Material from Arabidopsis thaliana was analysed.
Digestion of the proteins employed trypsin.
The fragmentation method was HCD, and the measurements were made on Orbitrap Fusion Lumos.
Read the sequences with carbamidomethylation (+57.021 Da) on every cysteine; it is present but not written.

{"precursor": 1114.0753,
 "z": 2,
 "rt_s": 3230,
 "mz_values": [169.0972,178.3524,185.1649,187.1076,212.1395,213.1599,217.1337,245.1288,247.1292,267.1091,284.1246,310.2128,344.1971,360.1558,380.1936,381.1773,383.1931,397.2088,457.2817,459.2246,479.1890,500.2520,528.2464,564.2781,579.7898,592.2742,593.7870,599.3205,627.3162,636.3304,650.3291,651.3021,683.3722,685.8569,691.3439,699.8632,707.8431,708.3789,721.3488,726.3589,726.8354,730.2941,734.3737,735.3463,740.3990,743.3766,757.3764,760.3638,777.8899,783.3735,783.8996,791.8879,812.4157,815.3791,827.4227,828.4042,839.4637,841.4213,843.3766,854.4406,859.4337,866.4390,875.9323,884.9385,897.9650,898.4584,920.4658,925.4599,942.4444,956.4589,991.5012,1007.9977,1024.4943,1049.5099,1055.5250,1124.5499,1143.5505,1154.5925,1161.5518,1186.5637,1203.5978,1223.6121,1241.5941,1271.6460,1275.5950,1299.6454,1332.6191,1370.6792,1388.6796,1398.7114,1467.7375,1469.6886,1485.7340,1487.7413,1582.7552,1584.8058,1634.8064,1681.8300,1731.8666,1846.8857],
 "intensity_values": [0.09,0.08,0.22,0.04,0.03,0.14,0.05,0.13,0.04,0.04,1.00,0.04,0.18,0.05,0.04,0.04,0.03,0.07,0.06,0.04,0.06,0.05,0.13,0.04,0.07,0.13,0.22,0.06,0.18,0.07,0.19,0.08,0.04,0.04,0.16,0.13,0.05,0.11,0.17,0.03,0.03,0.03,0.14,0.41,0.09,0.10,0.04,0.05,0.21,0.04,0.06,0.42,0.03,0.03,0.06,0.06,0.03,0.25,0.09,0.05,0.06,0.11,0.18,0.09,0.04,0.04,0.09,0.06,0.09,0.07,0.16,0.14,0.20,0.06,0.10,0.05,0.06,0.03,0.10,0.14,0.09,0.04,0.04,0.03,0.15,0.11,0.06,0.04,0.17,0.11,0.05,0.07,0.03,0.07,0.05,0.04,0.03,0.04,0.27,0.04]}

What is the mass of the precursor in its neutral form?
With 1.00728 as the proton mass, (m/z − 1.00728) × 2 = 2226.136 Da.

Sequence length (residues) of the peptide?
20 amino acid residues.

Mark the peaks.
185.1649: a2 | 213.1599: b2 | 247.1292: y2 | 284.1246: int PAD | 310.2128: b3 | 344.1971: int PFV | 360.1558: int DPF | 380.1936: int EHL | 381.1773: int PADP | 397.2088: int LPAD | 457.2817: int PFVI | 459.2246: int DPFV | 479.1890: int HPDE | 528.2464: int PADPF | 592.2742: int PDEHL | 627.3162: int PADPFV | 683.3722: y6 | 691.3439: int PDEHLV | 699.8632: b13-NH3²⁺ | 708.3789: int PFVINH | 740.3990: b7 | 812.4157: y7 | 839.4637: b8 | 841.4213: b15²⁺ | 866.4390: y15²⁺ | 897.9650: b16²⁺ | 1007.9977: y18²⁺ | 1024.4943: y9 | 1055.5250: y19-H2O²⁺ | 1143.5505: y10-H2O | 1161.5518: y10 | 1275.5950: y11 | 1370.6792: y12-H2O | 1388.6796: y12 | 1398.7114: b13-NH3 | 1487.7413: y13 | 1634.8064: y14 | 1681.8300: b15 | 1731.8666: y15 | 1846.8857: y16

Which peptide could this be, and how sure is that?
VLPADPFVINHPDEHLVSVE
Reliability: 99%

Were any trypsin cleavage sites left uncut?
The peptide contains none.

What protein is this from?
PYK10-binding protein 1 (PBP1, O04314), residues 62 to 81 (not unique: other genes encoding it, 3).

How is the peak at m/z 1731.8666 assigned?
m/z 1731.8666 = y15; the last 15 residues (PFVINHPDEHLVSVE), charge 1+.